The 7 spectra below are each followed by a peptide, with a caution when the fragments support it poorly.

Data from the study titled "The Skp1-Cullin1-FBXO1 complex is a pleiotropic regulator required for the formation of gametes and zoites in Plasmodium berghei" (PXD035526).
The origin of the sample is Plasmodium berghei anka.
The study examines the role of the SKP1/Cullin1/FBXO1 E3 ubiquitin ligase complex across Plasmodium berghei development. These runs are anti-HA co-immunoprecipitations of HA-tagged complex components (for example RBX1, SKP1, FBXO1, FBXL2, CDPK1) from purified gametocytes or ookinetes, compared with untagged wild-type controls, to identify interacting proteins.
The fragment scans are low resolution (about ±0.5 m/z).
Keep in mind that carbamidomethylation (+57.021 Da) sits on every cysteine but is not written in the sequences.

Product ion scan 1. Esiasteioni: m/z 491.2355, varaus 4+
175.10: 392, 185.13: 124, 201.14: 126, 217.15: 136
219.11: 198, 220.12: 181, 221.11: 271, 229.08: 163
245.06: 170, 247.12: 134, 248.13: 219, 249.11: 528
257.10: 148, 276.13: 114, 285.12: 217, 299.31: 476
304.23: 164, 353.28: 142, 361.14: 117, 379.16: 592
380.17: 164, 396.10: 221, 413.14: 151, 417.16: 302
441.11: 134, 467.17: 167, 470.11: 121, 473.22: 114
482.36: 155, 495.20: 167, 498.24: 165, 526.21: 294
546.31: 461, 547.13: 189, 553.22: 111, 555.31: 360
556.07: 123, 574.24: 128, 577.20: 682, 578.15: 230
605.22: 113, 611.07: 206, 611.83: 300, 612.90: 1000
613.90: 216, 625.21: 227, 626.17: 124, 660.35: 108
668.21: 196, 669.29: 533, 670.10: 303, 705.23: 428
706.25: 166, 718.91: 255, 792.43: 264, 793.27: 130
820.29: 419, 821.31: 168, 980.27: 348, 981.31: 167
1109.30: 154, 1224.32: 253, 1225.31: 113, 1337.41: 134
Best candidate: IQHFVLDECDKCLER
Estimated confidence: 0.99
Fragment assignments: 612.90: y9++; 577.20: y4; 379.16: b3; 669.29: y10++; 546.31: y8-H2O++; 705.23: y5; 820.29: y6; 175.10: y1; 555.31: y8++; 980.27: y7; 417.16: y3; 526.21: b4; 792.43: y12++; 718.91: y11++; 1224.32: y9; 578.15: y4 M+1; 625.21: b5; 821.31: y6 M+1; 981.31: y7 M+1; 706.25: y5 M+1; 498.24: a4; 380.17: b3 M+1; 1109.30: y8; 353.28: y5++; 1337.41: y10; 574.24: y13+++; 626.17: b5 M+1; 361.14: b3-H2O; 1225.31: y9 M+1; 660.35: y10-H2O++

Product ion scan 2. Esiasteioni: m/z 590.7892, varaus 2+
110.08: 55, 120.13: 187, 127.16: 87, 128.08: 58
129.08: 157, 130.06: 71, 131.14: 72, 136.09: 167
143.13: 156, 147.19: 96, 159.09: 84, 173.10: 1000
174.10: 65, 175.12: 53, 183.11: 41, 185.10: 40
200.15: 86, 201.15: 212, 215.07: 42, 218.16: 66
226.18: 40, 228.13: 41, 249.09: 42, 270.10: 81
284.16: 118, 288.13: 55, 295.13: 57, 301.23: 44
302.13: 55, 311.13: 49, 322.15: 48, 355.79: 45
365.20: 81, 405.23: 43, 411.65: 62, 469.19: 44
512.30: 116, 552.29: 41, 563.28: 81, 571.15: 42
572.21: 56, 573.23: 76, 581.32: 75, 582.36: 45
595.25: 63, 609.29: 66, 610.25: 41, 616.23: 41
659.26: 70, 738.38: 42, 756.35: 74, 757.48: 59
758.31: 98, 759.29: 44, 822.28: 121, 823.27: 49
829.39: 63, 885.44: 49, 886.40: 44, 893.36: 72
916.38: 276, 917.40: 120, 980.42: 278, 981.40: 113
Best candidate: SLSAYM[+15.9949]FFAK
Estimated confidence: 0.99
Fragment assignments: 173.10: a2; 980.42: y8; 201.15: b2; 120.13: Imm-F; 136.09: Imm-Y; 129.08: y1-H2O; 822.28: y6; 512.30: y4; 981.40: y8 M+1; 147.19: y1; 200.15: y2-H2O; 365.20: y3; 270.10: b3-H2O; 893.36: y7; 659.26: y5; 218.16: y2; 411.65: y6++; 288.13: b3; 823.27: y6 M+1; 183.11: b2-H2O

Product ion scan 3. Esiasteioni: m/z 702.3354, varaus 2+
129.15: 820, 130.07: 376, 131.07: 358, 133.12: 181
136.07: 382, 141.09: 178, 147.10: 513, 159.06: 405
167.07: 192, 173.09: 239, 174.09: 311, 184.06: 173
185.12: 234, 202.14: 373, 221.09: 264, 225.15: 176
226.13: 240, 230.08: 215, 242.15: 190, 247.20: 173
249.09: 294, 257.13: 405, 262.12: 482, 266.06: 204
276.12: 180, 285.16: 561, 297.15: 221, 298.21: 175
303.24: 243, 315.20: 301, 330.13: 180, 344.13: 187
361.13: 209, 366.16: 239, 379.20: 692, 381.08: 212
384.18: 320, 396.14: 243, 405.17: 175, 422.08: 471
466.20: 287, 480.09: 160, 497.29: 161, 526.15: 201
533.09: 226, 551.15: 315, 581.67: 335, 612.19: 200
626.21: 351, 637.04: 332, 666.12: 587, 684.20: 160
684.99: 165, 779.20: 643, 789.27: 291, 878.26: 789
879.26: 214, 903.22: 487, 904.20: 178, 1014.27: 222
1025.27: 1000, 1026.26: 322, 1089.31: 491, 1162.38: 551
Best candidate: IQHFVLDECDK
Estimated confidence: 0.99
Fragment assignments: 1025.27: y8; 878.26: y7; 379.20: b3; 779.20: y6; 666.12: y5; 1162.38: y9; 147.10: y1; 262.12: y2; 422.08: y3; 581.67: y9++; 1026.26: y8 M+1; 551.15: y4; 533.09: y4-H2O; 879.26: y7 M+1; 381.08: y6-H2O++; 361.13: b3-H2O; 526.15: b4; 242.15: b2; 225.15: b2-NH3

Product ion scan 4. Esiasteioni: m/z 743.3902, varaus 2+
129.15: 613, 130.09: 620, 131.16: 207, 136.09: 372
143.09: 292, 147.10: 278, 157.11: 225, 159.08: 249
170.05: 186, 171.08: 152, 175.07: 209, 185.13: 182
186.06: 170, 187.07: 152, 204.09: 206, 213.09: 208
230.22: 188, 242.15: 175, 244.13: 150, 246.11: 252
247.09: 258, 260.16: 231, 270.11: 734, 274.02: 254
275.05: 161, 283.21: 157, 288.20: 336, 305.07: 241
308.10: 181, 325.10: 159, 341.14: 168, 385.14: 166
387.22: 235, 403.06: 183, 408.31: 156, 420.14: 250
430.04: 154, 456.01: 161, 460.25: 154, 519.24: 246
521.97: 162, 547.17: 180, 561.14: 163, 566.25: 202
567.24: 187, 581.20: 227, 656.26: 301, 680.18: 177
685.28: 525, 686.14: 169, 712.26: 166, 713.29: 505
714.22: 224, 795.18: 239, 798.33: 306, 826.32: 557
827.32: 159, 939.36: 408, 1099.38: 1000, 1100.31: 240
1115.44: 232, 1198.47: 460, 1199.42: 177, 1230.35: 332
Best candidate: SSIVCILGHVDTGK
Estimated confidence: 0.99
Fragment assignments: 1099.38: y10; 270.11: b3-H2O; 129.15: y1-H2O; 826.32: y8; 713.29: y7; 1198.47: y11; 939.36: y9; 288.20: b3; 656.26: y6; 147.10: y1 or a2; 420.14: y4; 519.24: y5; 305.07: y3; 1100.31: y10 M+1; 387.22: b4; 260.16: a3; 157.11: b2-H2O; 714.22: y7 M+1; 175.07: b2; 204.09: y2; 403.06: y4-NH3; 547.17: b5; 1199.42: y11 M+1; 827.32: y8 M+1

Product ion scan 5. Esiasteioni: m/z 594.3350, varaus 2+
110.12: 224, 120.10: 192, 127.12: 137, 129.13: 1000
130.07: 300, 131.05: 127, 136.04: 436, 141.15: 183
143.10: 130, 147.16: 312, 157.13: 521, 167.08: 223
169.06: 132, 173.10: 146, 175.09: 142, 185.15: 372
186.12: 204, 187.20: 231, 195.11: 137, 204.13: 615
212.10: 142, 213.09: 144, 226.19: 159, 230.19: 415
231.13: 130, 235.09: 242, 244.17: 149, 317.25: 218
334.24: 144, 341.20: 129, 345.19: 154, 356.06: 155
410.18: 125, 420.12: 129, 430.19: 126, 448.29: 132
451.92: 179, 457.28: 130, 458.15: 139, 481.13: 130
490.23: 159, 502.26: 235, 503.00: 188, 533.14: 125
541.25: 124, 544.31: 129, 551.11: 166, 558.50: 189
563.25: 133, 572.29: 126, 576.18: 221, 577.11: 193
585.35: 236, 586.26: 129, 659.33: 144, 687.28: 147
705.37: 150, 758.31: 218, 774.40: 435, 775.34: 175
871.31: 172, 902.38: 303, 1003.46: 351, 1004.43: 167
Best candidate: ALTKDN[+0.9840]NLLGK
Estimated confidence: 0.65
Alternative assignments: ALTKDNN[+0.9840]LLGK (0.35)
The fragments leave the site open.
Fragment assignments under the best match: 129.13: y1-H2O; 204.13: y2; 157.13: a2; 774.40: y7; 185.15: b2; 1003.46: y9; 147.16: y1; 902.38: y8; 585.35: prec-H2O++; 502.26: y9++; 167.08: b2-H2O; 317.25: y3; 758.31: b7; 451.92: y8++; 775.34: y7 M+1; 1004.43: y9 M+1; 659.33: y6; 544.31: y5; 430.19: y4

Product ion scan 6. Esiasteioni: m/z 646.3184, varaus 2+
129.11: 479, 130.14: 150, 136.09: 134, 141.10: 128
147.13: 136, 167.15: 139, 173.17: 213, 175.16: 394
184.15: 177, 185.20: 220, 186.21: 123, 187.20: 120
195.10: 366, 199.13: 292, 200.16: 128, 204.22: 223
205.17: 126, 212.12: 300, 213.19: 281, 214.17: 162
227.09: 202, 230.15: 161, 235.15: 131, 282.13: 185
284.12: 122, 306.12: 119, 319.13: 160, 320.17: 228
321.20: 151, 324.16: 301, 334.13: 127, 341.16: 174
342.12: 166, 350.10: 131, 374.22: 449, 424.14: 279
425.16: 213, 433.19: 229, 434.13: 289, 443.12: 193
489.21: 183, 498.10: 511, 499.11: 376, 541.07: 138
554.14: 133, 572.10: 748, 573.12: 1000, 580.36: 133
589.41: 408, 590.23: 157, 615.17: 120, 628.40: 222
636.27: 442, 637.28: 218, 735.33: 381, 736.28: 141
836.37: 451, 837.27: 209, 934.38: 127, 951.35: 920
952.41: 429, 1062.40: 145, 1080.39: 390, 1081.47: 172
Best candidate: NPEN[+0.9840]TVFDAKR
Estimated confidence: 0.99
Fragment assignments: 951.35: y8; 836.37: y7; 374.22: y3; 636.27: y5; 952.41: y8 M+1; 589.41: y10++; 175.16: y1; 1080.39: y9; 735.33: y6; 195.10: b2-NH3; 324.16: b3-NH3; 212.12: b2; 837.27: y7 M+1; 489.21: y4; 184.15: a2; 341.16: b3; 1081.47: y9 M+1; 1062.40: y9-H2O; 736.28: y6 M+1; 934.38: y8-NH3

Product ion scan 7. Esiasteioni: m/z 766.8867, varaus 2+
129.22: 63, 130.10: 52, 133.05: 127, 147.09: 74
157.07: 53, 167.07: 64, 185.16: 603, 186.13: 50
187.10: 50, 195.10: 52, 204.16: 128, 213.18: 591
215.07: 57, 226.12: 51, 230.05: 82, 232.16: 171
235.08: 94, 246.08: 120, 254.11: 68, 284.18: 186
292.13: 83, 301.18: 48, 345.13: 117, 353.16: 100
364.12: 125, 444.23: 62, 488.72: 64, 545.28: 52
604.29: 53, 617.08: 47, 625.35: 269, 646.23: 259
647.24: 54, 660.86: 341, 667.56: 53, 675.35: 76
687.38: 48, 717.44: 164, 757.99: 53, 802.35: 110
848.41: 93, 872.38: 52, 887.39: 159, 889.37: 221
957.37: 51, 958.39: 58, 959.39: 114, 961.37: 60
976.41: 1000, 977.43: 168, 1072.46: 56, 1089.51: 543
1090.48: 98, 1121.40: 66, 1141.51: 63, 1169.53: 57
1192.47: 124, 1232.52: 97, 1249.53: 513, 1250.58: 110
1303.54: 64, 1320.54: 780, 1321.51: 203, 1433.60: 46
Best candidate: VLACISSRPGQCGK
Estimated confidence: 0.99
Fragment assignments: 976.41: y9; 1320.54: y12; 185.16: a2; 213.18: b2; 1089.51: y10; 1249.53: y11; 660.86: y12++; 625.35: y11++; 646.23: y6; 889.37: y8; 1321.51: y12 M+1; 284.18: b3; 977.43: y9 M+1; 717.44: y13++; 887.39: b8; 204.16: y2; 364.12: y3; 959.39: y9-NH3; 802.35: y7; 1250.58: y11 M+1; 1090.48: y10 M+1; 1232.52: y11-NH3; 147.09: y1; 488.72: y9++; 1303.54: y12-NH3; 1141.51: a11; 444.23: b4; 958.39: y9-H2O; 1169.53: b11; 1072.46: y10-NH3; 647.24: y6 M+1; 757.99: prec-H2O++; 545.28: y10++; 872.38: y8-NH3; 195.10: b2-H2O; 1433.60: y13